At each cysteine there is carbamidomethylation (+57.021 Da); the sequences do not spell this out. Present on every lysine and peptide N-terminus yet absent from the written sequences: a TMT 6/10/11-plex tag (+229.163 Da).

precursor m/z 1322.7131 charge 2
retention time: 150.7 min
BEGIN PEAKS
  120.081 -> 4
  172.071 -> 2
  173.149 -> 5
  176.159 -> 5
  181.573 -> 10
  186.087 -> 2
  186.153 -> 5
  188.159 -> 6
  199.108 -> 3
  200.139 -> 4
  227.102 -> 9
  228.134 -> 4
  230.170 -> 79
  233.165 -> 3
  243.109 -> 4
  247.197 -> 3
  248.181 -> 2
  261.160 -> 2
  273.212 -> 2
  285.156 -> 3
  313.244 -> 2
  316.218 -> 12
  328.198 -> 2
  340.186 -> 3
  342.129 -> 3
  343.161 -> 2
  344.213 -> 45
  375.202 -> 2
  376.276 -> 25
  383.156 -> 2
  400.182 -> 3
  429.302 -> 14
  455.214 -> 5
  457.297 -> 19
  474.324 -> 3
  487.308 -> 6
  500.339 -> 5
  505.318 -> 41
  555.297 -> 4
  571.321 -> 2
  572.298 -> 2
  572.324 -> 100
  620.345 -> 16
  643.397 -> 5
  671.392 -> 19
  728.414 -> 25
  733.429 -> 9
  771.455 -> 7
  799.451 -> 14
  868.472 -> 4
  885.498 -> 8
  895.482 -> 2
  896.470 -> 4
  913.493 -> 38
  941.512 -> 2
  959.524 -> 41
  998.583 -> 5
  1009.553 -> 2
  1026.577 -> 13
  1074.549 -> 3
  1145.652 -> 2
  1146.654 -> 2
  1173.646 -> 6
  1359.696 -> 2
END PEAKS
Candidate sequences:
1. NLDVGANIFIGNLDPEIDEK - 0.99
Modifications: only the fixed ones
Elemental formula: C112[13C]8H192N26[15N]2O38
Precursor mass error: -1.7 ppm
Share of listed intensity explained: 91%
Backbone bonds with an ion: 15 of 19
Protein: Splicing factor 3B subunit 4 (Sf3b4, Q8QZY9)
Order not fixed by the main ion series: I10-L13, P15-E16
What each peak is: y1+ 376.28, y2+ 505.32, y3+ 620.35, y4+ 733.43, y6+ 959.52, y7+ 1074.55, b1+ 344.21, b2+ 457.30, b3+ 572.32, b4+ 671.39, b5+ 728.41, b6+ 799.45, b7+ 913.49, b8+ 1026.58, b9+ 1173.65, y2-H2O+ 487.31, y6-H2O+ 941.51, b3-NH3+ 555.30, b7-H2O+ 895.48, b7-NH3+ 896.47, b8-NH3+ 1009.55, a1+ 316.22, a2+ 429.30, a4+ 643.40, a6+ 771.46, a7+ 885.50, a8+ 998.58, a9+ 1145.65, GN internal 172.07, AN internal 186.09, PE-CO internal 199.11, NI-CO internal 200.14, PE internal 227.10, NI internal 228.13, IF-CO internal 233.17, GAN internal 243.11, IF internal 261.16, IGN internal 285.16, PEI internal 340.19, DPE internal 342.13, NLD internal 343.16, NIF internal 375.20, GNLD internal 400.18, LDPE internal 455.21, immonium F 120.08, cleaved tag 230.17, a9+ M+1 1146.65

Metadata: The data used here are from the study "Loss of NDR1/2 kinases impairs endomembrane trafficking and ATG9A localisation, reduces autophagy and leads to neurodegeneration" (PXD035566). The biological source of the sample is Mus musculus. Conditions of this sample: strain: C57BL/6J background; material: hippocampus; time: postnatal day 20; extract: total proteome (phospho-enrichment flow-through), high-pH reversed-phase fraction; tmt mix: 5 control and 5 Ndr1/2 double knockout hippocampi; fraction: high-pH fraction 4. The digestion used trypsin. Instrument and fragmentation method: Orbitrap Eclipse, HCD.